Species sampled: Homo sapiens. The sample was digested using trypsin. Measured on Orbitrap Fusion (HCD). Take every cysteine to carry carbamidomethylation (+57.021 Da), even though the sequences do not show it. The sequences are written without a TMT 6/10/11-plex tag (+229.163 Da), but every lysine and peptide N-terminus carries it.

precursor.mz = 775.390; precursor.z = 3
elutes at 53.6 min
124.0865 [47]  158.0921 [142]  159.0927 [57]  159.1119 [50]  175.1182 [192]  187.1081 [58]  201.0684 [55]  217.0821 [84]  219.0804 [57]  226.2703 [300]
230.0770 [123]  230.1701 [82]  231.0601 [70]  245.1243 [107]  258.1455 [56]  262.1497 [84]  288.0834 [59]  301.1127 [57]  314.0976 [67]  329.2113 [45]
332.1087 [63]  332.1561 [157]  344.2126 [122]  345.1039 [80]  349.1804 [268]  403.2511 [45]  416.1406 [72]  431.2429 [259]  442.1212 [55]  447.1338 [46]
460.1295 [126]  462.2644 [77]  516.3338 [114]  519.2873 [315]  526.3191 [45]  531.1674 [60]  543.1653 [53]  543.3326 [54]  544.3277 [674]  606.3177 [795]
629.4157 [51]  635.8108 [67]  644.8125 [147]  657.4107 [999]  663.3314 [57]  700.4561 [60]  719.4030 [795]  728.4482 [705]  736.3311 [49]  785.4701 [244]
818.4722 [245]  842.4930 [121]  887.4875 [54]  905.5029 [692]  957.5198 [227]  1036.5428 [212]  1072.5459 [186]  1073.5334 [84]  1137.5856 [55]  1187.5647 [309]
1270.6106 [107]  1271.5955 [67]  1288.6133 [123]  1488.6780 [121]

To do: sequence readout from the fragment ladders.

Converting the precursor at m/z 775.390 (3+) to neutral mass gives 2323.148 Da.

Take water plus a proton (19.018) as the start and read the y series from the C-terminus:
y1 175.1182: +156.1004 = R
y2 262.1497: +87.0315 = S
y3 349.1804: +87.0307 = S
y4 462.2644: +113.0840 = L/I
y5 519.2873: +57.0229 = G
y6 606.3177: +87.0304 = S
y7 719.4030: +113.0853 = L/I
y8 818.4722: +99.0692 = V
y9 905.5029: +87.0307 = S
y10 1036.5428: +131.0399 = M
y11 1137.5856: +101.0428 = T
Beyond the last y ion, up to the whole peptide (MH+): 1186.57 = an open gap

b ions: N-terminus first, starting mass one proton (1.007):
b1 344.2126: +343.2053 = N with the terminal +229.16
b2 431.2429: +87.0303 = S
b3 544.3277: +113.0848 = L/I
b4 657.4107: +113.0830 = L/I
b5 728.4482: +71.0375 = A
b6 785.4701: +57.0219 = G
b7 842.4930: +57.0229 = G
b8 957.5198: +115.0268 = D
b9 1072.5459: +115.0261 = D
b10 1187.5647: +115.0188 = D
b11 1288.6133: +101.0486 = T

Peptide match NSLLAGGDDDTMSVISGISSR; calc. mass 2323.153 Da. The mass differences alone cannot distinguish L from I.

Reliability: 0.99
Annotated peaks: {"175.1182": "y1", "262.1497": "y2", "349.1804": "y3", "462.2644": "y4", "519.2873": "y5", "606.3177": "y6", "719.4030": "y7", "818.4722": "y8", "905.5029": "y9", "1036.5428": "y10", "1137.5856": "y11", "344.2126": "b1", "431.2429": "b2", "544.3277": "b3", "657.4107": "b4", "728.4482": "b5", "785.4701": "b6", "842.4930": "b7", "957.5198": "b8", "1072.5459": "b9", "1187.5647": "b10", "1288.6133": "b11", "158.0921": "y1-17", "245.1243": "y2-17", "332.1561": "y3-17", "887.4875": "y9-18", "526.3191": "b3-18", "1270.6106": "b11-18", "1271.5955": "b11-17", "1488.6780": "b13-18", "403.2511": "a2", "516.3338": "a3", "629.4157": "a4", "700.4561": "a5", "159.1119": "int SV-28", "187.1081": "int SV", "201.0684": "int MS-18", "217.0821": "int DT", "219.0804": "int MS", "230.0770": "int GGD", "231.0601": "int DD", "258.1455": "int ISG", "288.0834": "int GDD", "301.1127": "int AGGD", "314.0976": "int DDT-18", "332.1087": "int DDT", "345.1039": "int GGDD", "447.1338": "int DDDT", "230.1701": "cleaved tag"}